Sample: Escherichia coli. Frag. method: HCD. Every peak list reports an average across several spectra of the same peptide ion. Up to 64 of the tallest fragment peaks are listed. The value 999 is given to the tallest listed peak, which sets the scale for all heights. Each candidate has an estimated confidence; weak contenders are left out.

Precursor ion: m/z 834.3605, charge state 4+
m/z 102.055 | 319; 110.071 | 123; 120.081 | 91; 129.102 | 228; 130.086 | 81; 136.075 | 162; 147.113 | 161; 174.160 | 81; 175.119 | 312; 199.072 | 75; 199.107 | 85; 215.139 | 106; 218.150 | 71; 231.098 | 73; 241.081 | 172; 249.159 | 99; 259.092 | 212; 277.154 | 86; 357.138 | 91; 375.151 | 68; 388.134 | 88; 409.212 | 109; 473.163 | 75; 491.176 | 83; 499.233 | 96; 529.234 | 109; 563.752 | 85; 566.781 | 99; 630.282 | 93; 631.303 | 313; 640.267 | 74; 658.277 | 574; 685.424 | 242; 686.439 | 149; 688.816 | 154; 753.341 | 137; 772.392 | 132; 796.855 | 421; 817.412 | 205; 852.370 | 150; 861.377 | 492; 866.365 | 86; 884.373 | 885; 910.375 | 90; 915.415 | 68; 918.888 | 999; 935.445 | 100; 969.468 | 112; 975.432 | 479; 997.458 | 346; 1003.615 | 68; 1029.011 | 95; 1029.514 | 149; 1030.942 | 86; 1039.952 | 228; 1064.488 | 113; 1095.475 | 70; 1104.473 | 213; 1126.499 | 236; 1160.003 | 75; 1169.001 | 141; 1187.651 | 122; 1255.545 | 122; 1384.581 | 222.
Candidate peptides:
1. ERN[Deamidated]EEPEIEEEIDESEDETVDEERVER - near certain, 98%
Modified residues: deamidation on N3; Elemental formula: C133H208N36O64; Explained intensity: 48%; Backbone bonds with an ion: 13 of 26; Source protein: Cell division protein DamX (damX, P11557); Protein positions: 60-86; Order not shown by the fragments: E1-I8, T19-D21, E22-E26
Identified fragments:
a_1	102.055
y_1	175.119
ET internal	231.098
EE-H2O internal	241.081
EE internal	259.092
EEE internal	388.134
y_6(2+)	409.212
y_9(2+)	566.781
y_10(2+)	631.303
y_11(2+)	688.816
y_12(2+)	753.341
y_13(2+)	796.855
y_6	817.412
y_14-H2O(2+)	852.370
y_14(2+)	861.377
y_15-NH3(2+)	910.375
y_15(2+)	918.888
y_16(2+)	975.432
y_17-H2O(2+)	1030.942
y_17(2+)	1039.952
y_18-H2O(2+)	1095.475
y_18(2+)	1104.473
y_19-H2O(2+)	1160.003
y_19(2+)	1169.001